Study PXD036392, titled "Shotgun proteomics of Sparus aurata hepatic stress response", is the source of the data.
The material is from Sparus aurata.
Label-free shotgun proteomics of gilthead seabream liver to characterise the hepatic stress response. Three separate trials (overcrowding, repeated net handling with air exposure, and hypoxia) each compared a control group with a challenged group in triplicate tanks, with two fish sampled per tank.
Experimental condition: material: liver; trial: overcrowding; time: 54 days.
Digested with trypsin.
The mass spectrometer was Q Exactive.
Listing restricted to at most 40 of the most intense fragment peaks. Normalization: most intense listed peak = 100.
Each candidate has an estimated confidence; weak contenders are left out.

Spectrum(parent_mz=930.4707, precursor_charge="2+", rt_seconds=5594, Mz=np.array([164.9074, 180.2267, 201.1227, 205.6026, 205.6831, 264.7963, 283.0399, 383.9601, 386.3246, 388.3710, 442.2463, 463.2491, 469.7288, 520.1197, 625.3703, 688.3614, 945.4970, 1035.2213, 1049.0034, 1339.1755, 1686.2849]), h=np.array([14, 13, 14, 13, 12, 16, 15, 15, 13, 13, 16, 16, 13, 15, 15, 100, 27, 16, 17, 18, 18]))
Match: DLSDALTQATGVPQTSQK (60%); none of these (40%)
Observed mass: 1858.927 Da
Matched peaks: {"a2": 201.1227, "y4": 463.2491, "y6": 688.3614, "y9": 945.4970}